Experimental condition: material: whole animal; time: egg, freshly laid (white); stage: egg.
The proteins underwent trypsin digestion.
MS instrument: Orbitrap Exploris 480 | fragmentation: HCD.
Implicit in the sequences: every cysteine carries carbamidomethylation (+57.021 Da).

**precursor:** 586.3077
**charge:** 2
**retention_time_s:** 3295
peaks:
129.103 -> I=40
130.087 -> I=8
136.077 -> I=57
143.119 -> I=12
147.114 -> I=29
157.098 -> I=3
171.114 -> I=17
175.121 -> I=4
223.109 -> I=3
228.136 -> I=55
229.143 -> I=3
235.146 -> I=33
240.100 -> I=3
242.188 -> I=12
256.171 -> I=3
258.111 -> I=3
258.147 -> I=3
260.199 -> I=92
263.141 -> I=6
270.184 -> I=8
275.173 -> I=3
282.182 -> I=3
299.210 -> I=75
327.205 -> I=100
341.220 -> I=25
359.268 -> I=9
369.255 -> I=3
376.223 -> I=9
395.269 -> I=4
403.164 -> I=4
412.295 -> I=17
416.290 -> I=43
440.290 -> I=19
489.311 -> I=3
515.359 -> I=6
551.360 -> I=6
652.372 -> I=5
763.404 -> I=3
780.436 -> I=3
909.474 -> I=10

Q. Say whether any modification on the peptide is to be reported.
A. No modification to report.

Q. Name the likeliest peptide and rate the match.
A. YVEQYLTQK
Reliability: high, 99%

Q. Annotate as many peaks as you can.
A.
mz,ion
147.114,y1
275.173,y2
376.223,y3
489.311,y4
652.372,y5
780.436,y6
909.474,y7
263.141,b2
129.103,y1-H2O
130.087,y1-NH3
258.147,y2-NH3
763.404,y6-NH3
235.146,a2
136.077,Y immonium

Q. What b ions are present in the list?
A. b2.

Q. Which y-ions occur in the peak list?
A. y1, y2, y3, y4, y5, y6 and y7.

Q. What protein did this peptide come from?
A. E3 SUMO-protein ligase RanBP2 (A0A8R2M252), residues 47 to 55.